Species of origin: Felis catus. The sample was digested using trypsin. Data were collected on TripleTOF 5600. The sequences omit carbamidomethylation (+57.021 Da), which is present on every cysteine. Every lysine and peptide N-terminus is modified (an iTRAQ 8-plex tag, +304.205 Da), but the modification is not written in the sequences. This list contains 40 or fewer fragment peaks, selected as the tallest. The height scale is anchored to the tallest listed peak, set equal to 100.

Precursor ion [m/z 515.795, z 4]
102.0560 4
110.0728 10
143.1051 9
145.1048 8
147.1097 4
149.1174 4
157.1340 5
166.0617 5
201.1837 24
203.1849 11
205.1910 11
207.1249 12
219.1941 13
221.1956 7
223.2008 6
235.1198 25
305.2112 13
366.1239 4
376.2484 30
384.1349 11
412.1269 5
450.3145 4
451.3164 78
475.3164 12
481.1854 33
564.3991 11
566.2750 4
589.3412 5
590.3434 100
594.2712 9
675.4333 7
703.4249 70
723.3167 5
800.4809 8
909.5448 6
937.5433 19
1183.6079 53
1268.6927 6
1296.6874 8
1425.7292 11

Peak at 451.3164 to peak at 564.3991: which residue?
The two peaks differ by 113.0827; this matches leucine or isoleucine (L/I), residue mass 113.0841.

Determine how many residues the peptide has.
13 residues.

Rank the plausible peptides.
AVDIPHMDIEALK
Certainty: very strong, 99%

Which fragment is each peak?
102.06: imm. E
110.07: imm. H
207.12: PH-CO internal
235.12: PH internal
305.21: whole tag
376.25: b1
384.13: HMD internal
451.32: y1
475.32: b2
481.19: PHMD internal
564.40: y2
590.34: b3
594.27: PHMDI internal
675.43: a4
703.42: b4
800.48: b5
909.54: a6
937.54: b6
1183.61: b8
1268.69: a9
1296.69: b9
1425.73: b10

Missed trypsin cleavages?
No, none.

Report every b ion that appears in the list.
b1, b2, b3, b4, b5, b6, b8, b9 and b10.

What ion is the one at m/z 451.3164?
m/z 451.3164 is labelled y1, which refers to the last residue (K), charge 1+.